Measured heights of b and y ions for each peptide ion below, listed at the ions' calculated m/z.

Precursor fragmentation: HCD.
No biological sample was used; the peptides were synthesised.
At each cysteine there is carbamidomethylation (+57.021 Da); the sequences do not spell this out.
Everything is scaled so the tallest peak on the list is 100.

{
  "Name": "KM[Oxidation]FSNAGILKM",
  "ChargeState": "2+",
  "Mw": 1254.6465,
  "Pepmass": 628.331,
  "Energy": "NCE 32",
  "productMz": [150.058, 276.138, 278.153, 348.163, 376.673, 391.237, 423.206, 504.321, 510.238, 561.343, 564.283, 624.281, 632.380, 695.318, 746.423, 752.340, 833.455, 865.424, 978.508, 980.523, 1127.559],
  "abundance": [6, 15, 100, 9, 7, 29, 5, 3, 3, 9, 3, 11, 5, 11, 7, 54, 17, 89, 65, 57, 25],
  "ion": ["y1+", "b2+", "y2+", "b6++", "b7++", "y3+", "b3+", "y4+", "b4+", "y5+", "y10++", "b5+", "y6+", "b6+", "y7+", "b7+", "y8+", "b8+", "b9+", "y9+", "y10+"]
}

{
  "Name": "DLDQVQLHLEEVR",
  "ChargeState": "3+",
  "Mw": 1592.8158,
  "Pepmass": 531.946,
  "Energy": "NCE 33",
  "productMz": [175.119, 229.118, 274.187, 344.145, 391.711, 403.230, 448.253, 472.204, 512.283, 532.273, 561.817, 625.846, 645.357, 683.360, 782.416, 895.500, 1023.558, 1122.627],
  "abundance": [16, 37, 38, 10, 20, 8, 15, 4, 14, 43, 49, 13, 41, 100, 70, 46, 42, 14],
  "ion": ["y1+", "b2+", "y2+", "b3+", "y6++", "y3+", "y7++", "b4+", "y8++", "y4+", "y9++", "y10++", "y5+", "y11++", "y6+", "y7+", "y8+", "y9+"]
}

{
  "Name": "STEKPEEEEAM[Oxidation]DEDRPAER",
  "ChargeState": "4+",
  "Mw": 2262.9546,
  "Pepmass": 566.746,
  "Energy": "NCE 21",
  "productMz": [189.087, 314.680, 318.130, 336.664, 372.193, 378.833, 401.185, 402.512, 436.715, 445.526, 465.706, 488.540, 494.228, 530.227, 531.555, 565.746, 567.746, 603.264, 606.920, 639.264, 649.618, 667.786, 672.320, 692.632, 696.777, 726.315, 732.307, 796.828, 801.362, 909.876, 930.405, 1059.448],
  "abundance": [31, 2, 1, 1, 2, 2, 7, 9, 2, 5, 12, 5, 10, 13, 2, 5, 26, 48, 4, 1, 12, 42, 5, 100, 1, 16, 17, 2, 8, 7, 6, 3],
  "ion": ["b2+", "y5++", "b3+", "b6++", "y6++", "y9+++", "b7++", "y10+++", "y7++", "y11+++", "b8++", "y12+++", "y8++", "b9++", "y13+++", "b10++", "y9++", "y10++", "y15+++", "b11++", "y16+++", "y11++", "b6+", "y17+++", "b12++", "y18+++", "y12++", "y13++", "b7+", "y15++", "b8+", "b9+"]
}

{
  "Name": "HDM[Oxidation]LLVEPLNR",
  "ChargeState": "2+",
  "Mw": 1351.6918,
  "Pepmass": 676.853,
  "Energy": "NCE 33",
  "productMz": [175.119, 253.093, 289.162, 363.186, 400.129, 402.246, 427.707, 499.299, 513.213, 626.297, 628.341, 725.365, 727.410, 840.494, 854.408, 953.578, 1064.544, 1100.613, 1215.640],
  "abundance": [16, 100, 4, 1, 19, 1, 1, 82, 23, 19, 39, 10, 62, 51, 11, 34, 1, 15, 16],
  "ion": ["y1+", "b2+", "y2+", "b6++", "b3+", "y3+", "b7++", "y4+", "b4+", "b5+", "y5+", "b6+", "y6+", "y7+", "b7+", "y8+", "b9+", "y9+", "y10+"]
}

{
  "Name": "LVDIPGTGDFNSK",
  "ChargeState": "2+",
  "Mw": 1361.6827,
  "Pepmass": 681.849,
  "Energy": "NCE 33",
  "productMz": [147.113, 213.160, 234.145, 328.187, 348.188, 441.271, 461.717, 495.256, 625.307, 667.305, 768.352, 825.374, 922.427, 1150.537],
  "abundance": [17, 29, 3, 100, 4, 3, 16, 12, 4, 4, 5, 8, 81, 8],
  "ion": ["y1+", "b2+", "y2+", "b3+", "y3+", "b4+", "y9++", "y4+", "y12++", "y6+", "y7+", "y8+", "y9+", "y11+"]
}

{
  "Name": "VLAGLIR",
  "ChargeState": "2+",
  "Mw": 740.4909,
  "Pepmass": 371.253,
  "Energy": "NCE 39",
  "productMz": [175.119, 213.160, 284.197, 288.203, 401.287, 458.309, 529.346, 642.430],
  "abundance": [51, 13, 3, 7, 3, 28, 100, 24],
  "ion": ["y1+", "b2+", "b3+", "y2+", "y3+", "y4+", "y5+", "y6+"]
}

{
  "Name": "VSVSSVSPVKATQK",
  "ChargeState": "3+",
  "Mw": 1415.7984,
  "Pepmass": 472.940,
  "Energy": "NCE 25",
  "productMz": [147.113, 187.108, 373.208, 386.240, 429.756, 460.240, 479.290, 522.806, 566.322, 575.351, 615.856, 659.372, 771.472, 858.504, 957.573, 1131.637],
  "abundance": [7, 38, 4, 4, 6, 2, 5, 20, 93, 2, 86, 100, 9, 9, 2, 2],
  "ion": ["y1+", "b2+", "b4+", "y7++", "y8++", "b5+", "y9++", "y10++", "y11++", "y5+", "y12++", "y13++", "y7+", "y8+", "y9+", "y11+"]
}

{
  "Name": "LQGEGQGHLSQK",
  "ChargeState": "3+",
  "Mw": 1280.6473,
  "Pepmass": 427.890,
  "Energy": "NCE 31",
  "productMz": [147.113, 242.150, 275.171, 306.677, 335.188, 362.203, 427.728, 475.287, 520.760, 568.278, 584.789, 612.346, 669.368, 854.448, 1040.512],
  "abundance": [37, 34, 8, 5, 7, 37, 61, 31, 100, 5, 12, 11, 53, 37, 5],
  "ion": ["y1+", "b2+", "y2+", "y5++", "y6++", "y3+", "y8++", "y4+", "y10++", "b11++", "y11++", "y5+", "y6+", "y8+", "y10+"]
}

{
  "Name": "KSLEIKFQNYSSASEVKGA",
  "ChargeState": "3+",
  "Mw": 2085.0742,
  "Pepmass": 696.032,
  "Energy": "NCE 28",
  "productMz": [147.076, 216.134, 275.171, 329.218, 374.240, 458.261, 487.787, 503.282, 544.809, 571.345, 590.314, 626.340, 661.352, 669.856, 699.440, 713.372, 748.384, 748.891, 758.376, 792.407, 814.918, 835.416, 846.508, 856.928, 879.439, 906.462, 935.981, 970.510, 974.567, 979.497, 998.479, 1112.522],
  "abundance": [10, 12, 100, 7, 34, 16, 5, 9, 9, 65, 24, 13, 25, 16, 12, 9, 37, 21, 19, 18, 22, 57, 7, 69, 16, 68, 33, 12, 7, 71, 16, 18],
  "ion": ["y2+", "b2+", "y3+", "b3+", "y4+", "b4+", "b8++", "y5+", "b9++", "b5+", "y6+", "b10++", "y7+", "b11++", "b6+", "b12++", "y8+", "b13++", "y14++", "b14++", "y15++", "y9+", "b7+", "b15++", "y16++", "b16++", "y17++", "b17++", "b8+", "y18++", "y10+", "y11+"]
}

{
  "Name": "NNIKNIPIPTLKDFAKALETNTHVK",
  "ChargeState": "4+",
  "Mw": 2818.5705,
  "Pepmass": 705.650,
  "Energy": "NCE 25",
  "productMz": [147.113, 229.093, 246.181, 342.177, 349.203, 397.730, 454.272, 471.256, 506.775, 572.321, 584.315, 627.031, 638.355, 697.399, 699.378, 707.740, 708.400, 731.425, 737.388, 784.109, 801.436, 826.807, 828.421, 858.806, 864.502, 891.829, 904.525, 907.536, 957.028, 1062.097],
  "abundance": [8, 9, 6, 5, 5, 52, 13, 4, 3, 4, 3, 7, 91, 37, 21, 6, 22, 3, 10, 8, 11, 21, 8, 6, 5, 12, 8, 27, 100, 7],
  "ion": ["y1+", "b2+", "y2+", "b3+", "b6++", "b7++", "b8++", "y8++", "y9++", "y15+++", "b5+", "b17+++", "y17+++", "b6+", "y6+", "b19+++", "y19+++", "b13++", "y13++", "y21+++", "y14++", "y22+++", "y7+", "b23+++", "y23+++", "b24+++", "b16++", "b8+", "y17++", "y19++"]
}

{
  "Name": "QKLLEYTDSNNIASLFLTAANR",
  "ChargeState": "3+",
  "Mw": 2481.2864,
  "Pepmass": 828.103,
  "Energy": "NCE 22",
  "productMz": [175.119, 257.161, 289.162, 360.199, 370.245, 396.722, 431.236, 453.264, 483.329, 496.780, 532.284, 596.796, 612.372, 645.368, 653.817, 710.359, 745.878, 775.435, 789.394, 792.436, 845.936, 854.437, 876.483, 905.520, 919.470, 935.968, 976.012, 991.509, 992.552, 1026.536, 1057.032, 1063.589, 1078.542, 1097.573, 1176.674, 1306.627, 1419.711],
  "abundance": [5, 3, 15, 28, 3, 4, 42, 2, 4, 2, 76, 2, 4, 60, 47, 48, 26, 8, 20, 100, 22, 4, 3, 26, 23, 3, 15, 4, 52, 7, 3, 75, 4, 4, 5, 5, 4],
  "ion": ["y1+", "b2+", "y2+", "y3+", "b3+", "y7++", "y4+", "y8++", "b4+", "y9++", "y5+", "b10++", "b5+", "y6+", "b11++", "b12++", "b13++", "b6+", "b14++", "y7+", "b15++", "y16++", "b7+", "y8+", "b16++", "y17++", "b17++", "b8+", "y9+", "b18++", "y19++", "y10+", "b9+", "b20++", "y11+", "b11+", "b12+"]
}

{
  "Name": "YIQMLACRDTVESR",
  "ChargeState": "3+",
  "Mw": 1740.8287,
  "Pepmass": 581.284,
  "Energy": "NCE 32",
  "productMz": [175.119, 262.151, 277.155, 391.194, 405.213, 431.723, 490.262, 511.738, 547.256, 591.310, 603.798, 669.319, 706.337, 733.348, 789.890],
  "abundance": [7, 11, 6, 2, 4, 2, 1, 6, 16, 5, 20, 35, 2, 100, 13],
  "ion": ["y1+", "y2+", "b2+", "y3+", "b3+", "y7++", "y4+", "y8++", "y9++", "y5+", "y10++", "y11++", "y6+", "y12++", "y13++"]
}

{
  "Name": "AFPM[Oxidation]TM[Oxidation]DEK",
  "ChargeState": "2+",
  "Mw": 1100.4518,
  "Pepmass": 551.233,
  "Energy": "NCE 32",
  "productMz": [147.113, 219.113, 276.155, 391.182, 393.654, 442.180, 515.715, 538.218, 639.265, 786.301, 883.354],
  "abundance": [6, 11, 20, 1, 1, 100, 2, 2, 12, 8, 33],
  "ion": ["y1+", "b2+", "y2+", "y3+", "y6++", "y7++", "y8++", "y4+", "y5+", "y6+", "y7+"]
}

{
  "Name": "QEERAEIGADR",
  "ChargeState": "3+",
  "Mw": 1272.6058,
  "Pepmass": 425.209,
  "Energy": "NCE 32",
  "productMz": [175.119, 181.095, 209.606, 258.108, 266.148, 290.146, 307.648, 361.183, 418.204, 444.238, 508.760, 531.289, 543.252, 550.254, 573.281, 660.331, 731.368, 743.332, 856.416],
  "abundance": [37, 2, 1, 1, 1, 9, 1, 10, 100, 10, 28, 29, 1, 3, 16, 4, 4, 3, 1],
  "ion": ["y1+", "y3++", "y4++", "b2+", "y5++", "y2+", "b5++", "y3+", "y4+", "y8++", "y9++", "y5+", "b4+", "b10++", "y10++", "y6+", "y7+", "b6+", "b7+"]
}